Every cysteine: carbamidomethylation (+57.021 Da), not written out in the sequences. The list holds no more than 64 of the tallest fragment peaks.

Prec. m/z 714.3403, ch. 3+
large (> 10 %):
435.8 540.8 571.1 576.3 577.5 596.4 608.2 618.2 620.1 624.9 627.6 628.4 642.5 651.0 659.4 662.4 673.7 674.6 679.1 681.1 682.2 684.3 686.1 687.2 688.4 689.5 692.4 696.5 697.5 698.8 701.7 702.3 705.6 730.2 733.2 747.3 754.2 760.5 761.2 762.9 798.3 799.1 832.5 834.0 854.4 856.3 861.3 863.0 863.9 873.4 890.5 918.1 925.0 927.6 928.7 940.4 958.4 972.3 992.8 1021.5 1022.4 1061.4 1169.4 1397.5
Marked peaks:
620.1: y5
733.2: y6
435.8: y7²⁺
540.8: y9²⁺
576.3: y10²⁺
698.8: y12²⁺
762.9: y13²⁺
798.3: y14²⁺
863.0: y15²⁺
927.6: y16²⁺
662.4: y17³⁺
1021.5: y18²⁺
1061.4: b10
761.2: b14²⁺
627.6: b12-H2O²⁺
Assignment: VGMEEAQNMAPLHITESQR
Probability: 99%
Backbone bonds with an ion: 12 of 18
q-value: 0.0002
Precursor neutral mass: 2139.999 Da
Order not fixed by the main ion series: N8-M9, P11-L12, T15-R19

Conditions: Cleavage enzyme: trypsin. Acquired with CID fragmentation. Fragment tolerance: 0.5 m/z.